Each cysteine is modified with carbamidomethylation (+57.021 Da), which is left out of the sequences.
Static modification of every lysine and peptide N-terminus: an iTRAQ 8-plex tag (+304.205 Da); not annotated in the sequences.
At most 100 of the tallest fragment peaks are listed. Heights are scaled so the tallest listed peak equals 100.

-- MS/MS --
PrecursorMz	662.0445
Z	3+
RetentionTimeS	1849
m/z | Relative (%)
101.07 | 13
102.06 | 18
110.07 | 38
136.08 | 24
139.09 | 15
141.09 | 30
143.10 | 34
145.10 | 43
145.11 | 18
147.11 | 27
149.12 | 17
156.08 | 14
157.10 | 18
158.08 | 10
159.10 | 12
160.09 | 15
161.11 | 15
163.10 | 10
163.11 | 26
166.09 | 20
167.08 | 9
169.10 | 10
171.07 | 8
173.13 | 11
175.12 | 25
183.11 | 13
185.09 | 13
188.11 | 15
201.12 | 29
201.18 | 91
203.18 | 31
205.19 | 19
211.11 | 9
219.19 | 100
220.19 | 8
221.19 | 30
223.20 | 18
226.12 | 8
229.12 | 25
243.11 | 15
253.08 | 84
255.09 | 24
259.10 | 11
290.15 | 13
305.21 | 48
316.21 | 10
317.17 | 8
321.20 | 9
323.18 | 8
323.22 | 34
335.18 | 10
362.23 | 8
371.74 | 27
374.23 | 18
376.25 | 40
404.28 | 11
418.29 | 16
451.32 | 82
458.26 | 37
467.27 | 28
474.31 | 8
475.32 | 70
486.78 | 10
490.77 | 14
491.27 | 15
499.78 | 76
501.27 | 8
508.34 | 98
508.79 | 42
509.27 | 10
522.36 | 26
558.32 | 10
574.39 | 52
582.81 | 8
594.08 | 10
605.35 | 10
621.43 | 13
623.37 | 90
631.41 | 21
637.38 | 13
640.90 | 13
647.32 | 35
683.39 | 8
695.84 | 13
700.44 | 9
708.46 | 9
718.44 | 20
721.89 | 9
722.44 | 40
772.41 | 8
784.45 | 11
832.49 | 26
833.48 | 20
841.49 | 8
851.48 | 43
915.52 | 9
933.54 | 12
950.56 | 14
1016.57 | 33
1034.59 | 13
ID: AVVGSNTTVEVDGK
Reliability: 0.99
Formula: C71[13C]14H146N22[15N]2O29 | Calculated mass: 1983.1098 Da | Precursor error: +0.9 ppm | Share of listed intensity explained: 31% | Cleavages seen: 13 of 13 | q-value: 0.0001 | Protein: Septin (C7M84_019190, A0A3R7PEA4) | Species: Penaeus vannamei | Measured neutral mass: 1983.112 Da | Order not fixed by the main ion series: none
Peaks accounted for: 508.34 = y2; 623.37 = y3; 451.32 = y1; 475.32 = b2; 574.39 = b3; 851.48 = y5; 376.25 = b1; 722.44 = y4; 1016.57 = b8-18; 467.27 = y6-17(2+); 832.49 = b6; 631.41 = b4; 833.48 = y5-18; 718.44 = b5; 102.06 = E immonium; 950.56 = y6; 1034.59 = b8; 933.54 = b7; 605.35 = y3-18; 915.52 = b7-18

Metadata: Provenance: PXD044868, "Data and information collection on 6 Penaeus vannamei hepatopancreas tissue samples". The sample originates from Penaeus vannamei. Experimental condition: material: hepatopancreas; treatment: white spot syndrome virus infection; time: 12 h post infection. The digest was prepared with trypsin. MS/MS acquired on Q Exactive HF.